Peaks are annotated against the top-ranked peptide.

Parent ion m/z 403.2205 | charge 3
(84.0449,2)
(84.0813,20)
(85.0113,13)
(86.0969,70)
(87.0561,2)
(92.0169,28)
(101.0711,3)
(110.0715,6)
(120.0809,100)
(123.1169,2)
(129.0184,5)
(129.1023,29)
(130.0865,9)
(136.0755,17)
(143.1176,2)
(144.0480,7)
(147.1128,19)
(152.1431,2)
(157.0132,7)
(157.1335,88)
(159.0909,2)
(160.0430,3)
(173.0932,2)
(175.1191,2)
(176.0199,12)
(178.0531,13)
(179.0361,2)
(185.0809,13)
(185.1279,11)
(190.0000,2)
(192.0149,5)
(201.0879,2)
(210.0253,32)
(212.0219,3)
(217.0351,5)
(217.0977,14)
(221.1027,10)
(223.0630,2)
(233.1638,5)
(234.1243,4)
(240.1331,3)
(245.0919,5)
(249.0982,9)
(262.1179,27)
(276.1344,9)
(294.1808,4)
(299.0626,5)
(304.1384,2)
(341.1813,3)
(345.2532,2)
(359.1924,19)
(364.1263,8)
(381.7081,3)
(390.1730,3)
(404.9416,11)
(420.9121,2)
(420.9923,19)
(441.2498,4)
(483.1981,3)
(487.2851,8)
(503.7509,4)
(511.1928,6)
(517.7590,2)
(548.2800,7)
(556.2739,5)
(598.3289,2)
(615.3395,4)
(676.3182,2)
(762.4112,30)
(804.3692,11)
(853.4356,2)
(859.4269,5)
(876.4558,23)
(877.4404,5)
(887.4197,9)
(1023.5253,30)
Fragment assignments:
147.1128  y1
359.1924  y3
487.2851  y4
615.3395  y5
762.4112  y6
381.7081  y6 2+
876.4558  y7
1023.5253  y8
185.1279  b2
129.1023  y1-H2O
130.0865  y1-NH3
341.1813  y3-H2O
859.4269  y7-NH3
503.7509  y8-NH3 2+
157.1335  a2
234.1243  internal-FN-CO
262.1179  internal-FN
276.1344  internal-FQ
390.1730  internal-NFQ
84.0449  imm(Q-NH3)
84.0813  imm(K-NH3)
86.0969  imm(L/I)
87.0561  imm(N)
101.0711  imm(Q)
120.0809  imm(F)
Sequence: AIFNFQKPDK (very strong, 99%)
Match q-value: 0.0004
From protein: DNA-directed RNA polymerase subunit alpha (rpoA, A0A1J7BX58)
Location: 2-11
Taxon: Flavobacterium johnsoniae
Measured neutral mass: 1206.640 Da

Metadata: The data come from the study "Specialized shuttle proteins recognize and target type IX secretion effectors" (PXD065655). Sampled organism(s): Flavobacterium johnsoniae. Sample details: strain: CJ1827 (streptomycin-resistant derivative of ATCC 17061); material: cell lysate; medium: Casitone Yeast Extract (CYE); extract: anti-GFP co-immunoprecipitation after DSSO cross-linking. Proteins were proteolysed with trypsin. The mass spectrometer was Q Exactive Plus. Charge deconvolution was applied to those fragments whose charge was readable.